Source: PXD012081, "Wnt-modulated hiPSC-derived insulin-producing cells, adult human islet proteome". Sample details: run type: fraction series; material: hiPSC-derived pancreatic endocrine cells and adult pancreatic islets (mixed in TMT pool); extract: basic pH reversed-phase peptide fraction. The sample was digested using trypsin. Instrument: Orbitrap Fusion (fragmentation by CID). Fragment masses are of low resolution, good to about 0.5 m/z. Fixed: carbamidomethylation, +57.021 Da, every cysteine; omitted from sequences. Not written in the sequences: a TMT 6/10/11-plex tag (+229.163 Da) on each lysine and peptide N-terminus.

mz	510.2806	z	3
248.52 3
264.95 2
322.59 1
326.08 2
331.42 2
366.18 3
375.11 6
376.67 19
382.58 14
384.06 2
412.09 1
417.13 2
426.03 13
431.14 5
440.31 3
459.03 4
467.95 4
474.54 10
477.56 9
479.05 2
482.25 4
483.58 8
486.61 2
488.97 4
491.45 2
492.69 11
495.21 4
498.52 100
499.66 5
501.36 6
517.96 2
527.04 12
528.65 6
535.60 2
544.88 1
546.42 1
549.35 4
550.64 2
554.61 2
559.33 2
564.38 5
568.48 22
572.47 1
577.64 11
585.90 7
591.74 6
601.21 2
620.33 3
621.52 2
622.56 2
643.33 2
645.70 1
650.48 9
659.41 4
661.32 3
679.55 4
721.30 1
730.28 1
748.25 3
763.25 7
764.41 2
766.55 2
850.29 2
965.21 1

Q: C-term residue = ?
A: Residue: lysine (K).

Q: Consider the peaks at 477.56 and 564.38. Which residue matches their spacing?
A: Between the peaks lies a gap of 86.82, matching serine (S), for which the residue mass is 87.03.

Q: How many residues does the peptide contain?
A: Residue count: 9.

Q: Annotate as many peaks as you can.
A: 376.67 is y1; 477.56 is y2; 564.38 is y3; 679.55 is y4; 440.31 is y6++; 585.90 is y8++; 650.48 is b3; 382.58 is b4++; 426.03 is b5++; 483.58 is b6++; 527.04 is b7++; 577.64 is b8++; 474.54 is b6-H2O++; 568.48 is b8-H2O++

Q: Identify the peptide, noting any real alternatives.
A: EYQLSDSTK 99%

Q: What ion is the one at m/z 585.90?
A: It is y8++ at m/z 585.90: the last 8 residues (YQLSDSTK), charge 2+.

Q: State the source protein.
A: Guanine nucleotide-binding protein G(q) subunit alpha (GNAQ, P50148), residues 150 to 158.

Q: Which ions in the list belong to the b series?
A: b3, b4, b5, b6, b7 and b8.

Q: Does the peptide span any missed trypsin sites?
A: It has none.